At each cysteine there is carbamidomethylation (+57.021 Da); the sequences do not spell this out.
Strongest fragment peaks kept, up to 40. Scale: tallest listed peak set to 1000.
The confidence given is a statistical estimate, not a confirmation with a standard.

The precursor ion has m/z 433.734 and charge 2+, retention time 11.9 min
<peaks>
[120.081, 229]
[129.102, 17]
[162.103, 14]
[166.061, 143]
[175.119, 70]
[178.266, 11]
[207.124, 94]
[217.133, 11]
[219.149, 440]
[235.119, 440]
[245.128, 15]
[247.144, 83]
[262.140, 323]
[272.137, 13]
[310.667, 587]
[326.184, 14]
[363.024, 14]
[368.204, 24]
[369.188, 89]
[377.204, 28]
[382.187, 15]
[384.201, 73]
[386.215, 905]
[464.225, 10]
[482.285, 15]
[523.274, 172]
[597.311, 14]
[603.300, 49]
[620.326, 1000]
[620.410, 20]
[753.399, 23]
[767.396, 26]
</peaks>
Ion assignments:
120.081	immonium F
175.119	y1
207.124	int PH-CO
217.133	int FP-CO
219.149	a2
235.119	int PH
245.128	int FP
247.144	b2
262.140	y4^2+
272.137	y2-NH3
310.667	y5^2+
326.184	b3-H2O
368.204	y3-H2O
369.188	y3-NH3
382.187	int FPH
384.201	y6^2+
386.215	y3
523.274	y4
603.300	y5-NH3
620.326	y5
767.396	y6
Putative peptide: VFPHPNR (prob. 99%)
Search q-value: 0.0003 | Protein: Y-box-binding protein 3 (Ybx3, Q9JKB3) | Position in protein: 244-250 | Protein's organism: Mus musculus | Observed mass: 865.453 Da | Residues whose order the peaks leave open: P5-N6

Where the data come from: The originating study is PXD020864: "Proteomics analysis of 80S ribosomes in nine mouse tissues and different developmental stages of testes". Organism(s): Mus musculus. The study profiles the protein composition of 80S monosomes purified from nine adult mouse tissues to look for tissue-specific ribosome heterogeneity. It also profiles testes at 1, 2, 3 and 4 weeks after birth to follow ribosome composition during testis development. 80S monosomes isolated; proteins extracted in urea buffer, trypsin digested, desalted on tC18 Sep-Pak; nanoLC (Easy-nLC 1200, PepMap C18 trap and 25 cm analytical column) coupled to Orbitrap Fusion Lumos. Sample details: material: testis; time: 4 weeks postnatal; extract: 80S ribosome (monosome) proteins. The sample was digested using trypsin. Setup: Orbitrap Fusion Lumos, HCD.